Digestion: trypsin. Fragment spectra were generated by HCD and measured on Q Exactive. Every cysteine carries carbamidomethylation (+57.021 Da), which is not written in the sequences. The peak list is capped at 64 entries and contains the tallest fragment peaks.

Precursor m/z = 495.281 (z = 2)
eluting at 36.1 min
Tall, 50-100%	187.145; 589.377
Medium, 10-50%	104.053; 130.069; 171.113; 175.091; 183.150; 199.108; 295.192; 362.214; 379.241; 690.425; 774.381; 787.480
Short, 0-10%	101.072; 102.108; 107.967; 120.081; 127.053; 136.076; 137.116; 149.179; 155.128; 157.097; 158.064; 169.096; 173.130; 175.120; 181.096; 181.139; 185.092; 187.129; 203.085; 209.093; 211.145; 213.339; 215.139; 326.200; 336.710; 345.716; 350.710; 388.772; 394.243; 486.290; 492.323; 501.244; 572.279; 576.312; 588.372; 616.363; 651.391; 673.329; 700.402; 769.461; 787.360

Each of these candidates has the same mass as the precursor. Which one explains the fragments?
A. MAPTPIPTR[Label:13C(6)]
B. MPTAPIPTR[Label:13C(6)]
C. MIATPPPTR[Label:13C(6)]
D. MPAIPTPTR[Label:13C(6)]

Option: A; peptide: MAPTPIPTR[Label:13C(6)]. How many b and y ions does each candidate match? 10 for A, 5 for B, 2 for C and 4 for D.

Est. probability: 0.99
Peak assignments: 181.14 = y1; 379.24 = y3; 492.32 = y4; 589.38 = y5; 295.19 = y5^2+; 690.43 = y6; 345.72 = y6^2+; 787.48 = y7; 394.24 = y7^2+; 203.09 = b2; 362.21 = y3-NH3; 336.71 = y6-H2O^2+; 769.46 = y7-H2O; 175.09 = a2; 169.10 = internal AP; 171.11 = internal PT-CO; 181.10 = internal PT-H2O; 183.15 = internal PI-CO; 199.11 = internal PT; 211.15 = internal PI; 104.05 = imm M